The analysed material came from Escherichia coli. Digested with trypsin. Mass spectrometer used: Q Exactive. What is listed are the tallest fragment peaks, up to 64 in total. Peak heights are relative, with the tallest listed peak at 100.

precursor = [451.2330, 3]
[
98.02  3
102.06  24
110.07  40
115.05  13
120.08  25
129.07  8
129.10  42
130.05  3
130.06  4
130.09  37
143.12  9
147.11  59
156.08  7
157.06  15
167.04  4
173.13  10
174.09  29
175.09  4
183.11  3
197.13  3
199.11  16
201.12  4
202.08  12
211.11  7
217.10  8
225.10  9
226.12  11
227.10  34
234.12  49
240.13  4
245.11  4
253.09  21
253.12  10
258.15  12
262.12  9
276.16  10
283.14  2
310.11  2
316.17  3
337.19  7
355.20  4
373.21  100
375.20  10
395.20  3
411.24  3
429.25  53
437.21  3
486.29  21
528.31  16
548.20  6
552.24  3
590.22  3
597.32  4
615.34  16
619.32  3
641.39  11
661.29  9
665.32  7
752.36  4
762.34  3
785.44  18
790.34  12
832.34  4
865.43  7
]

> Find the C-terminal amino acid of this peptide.
Lysine, K.

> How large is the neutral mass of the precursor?
1350.677 Da, obtained as 3 × (m/z − 1.00728).

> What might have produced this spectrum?
NSLDHGIELPEK
Match confidence: near certain, 99%
Alternatives: none close

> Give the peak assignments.
immonium E: 102.06
immonium H: 110.07
y1-H2O+: 129.10
y1-NH3+: 130.09
y1+: 147.11
int SL-CO: 173.13
a2+: 174.09
int SL-H2O: 183.11
int PE-CO: 199.11
int SL: 201.12
b2+: 202.08
int DH-CO: 225.10
int PE: 227.10
int DH: 253.09
y2-H2O+: 258.15
y2+: 276.16
int DHG: 310.11
y3-H2O+: 355.20
y3+: 373.21
int HGIE: 437.21
y4+: 486.29
y5-H2O+: 597.32
y5+: 615.34
y11++: 619.32
y7+: 785.44
Probably co-isolated: NFLVPQGK [z=2] - b2+ 262.12, b3+ 375.20, y4+ 429.25, y5+ 528.31, y6+ 641.39